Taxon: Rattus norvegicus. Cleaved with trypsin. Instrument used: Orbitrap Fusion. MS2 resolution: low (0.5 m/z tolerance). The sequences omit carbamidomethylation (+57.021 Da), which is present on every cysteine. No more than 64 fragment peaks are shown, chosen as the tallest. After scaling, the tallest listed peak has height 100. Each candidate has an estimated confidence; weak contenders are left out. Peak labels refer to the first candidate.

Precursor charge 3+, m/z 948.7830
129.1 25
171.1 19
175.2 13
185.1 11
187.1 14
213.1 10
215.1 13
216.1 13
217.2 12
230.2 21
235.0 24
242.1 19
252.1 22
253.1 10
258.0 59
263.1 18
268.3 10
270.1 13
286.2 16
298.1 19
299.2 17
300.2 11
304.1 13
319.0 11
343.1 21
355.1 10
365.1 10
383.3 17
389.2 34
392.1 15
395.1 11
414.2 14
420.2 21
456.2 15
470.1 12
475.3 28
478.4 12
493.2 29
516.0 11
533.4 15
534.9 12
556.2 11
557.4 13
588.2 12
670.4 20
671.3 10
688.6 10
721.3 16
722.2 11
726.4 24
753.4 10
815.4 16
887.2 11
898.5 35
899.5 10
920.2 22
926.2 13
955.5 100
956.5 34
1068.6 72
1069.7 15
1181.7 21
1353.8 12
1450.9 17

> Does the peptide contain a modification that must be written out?
No, there is none to report.

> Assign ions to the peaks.
129.1	b2
175.2	y1
414.2	b5-H2O
420.2	y4
478.4	y9++ or y14-H2O+++
533.4	y5
534.9	y10++
670.4	y6
898.5	y8
899.5	y8 iso1
920.2	y17++
955.5	y9
956.5	y9 iso1
1068.6	y10
1069.7	y10 iso1
1181.7	y11
1353.8	y13
1450.9	y14

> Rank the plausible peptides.
GASTDSGIDTTPCMPATILGPMHLTGSR, probability 99%

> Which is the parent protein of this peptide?
Signal-induced proliferation-associated 1-like protein 2 (Sipa1l2, Q5JCS6), residues 1261 to 1288.

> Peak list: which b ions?
b2.

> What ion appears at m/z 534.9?
The ion observed at m/z 534.9 is y10++. It represents the last 10 residues (LGPMHLTGSR), charge 2+.

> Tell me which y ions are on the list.
y1, y4, y5, y6, y8, y9, y10, y11, y13, y14 and y17.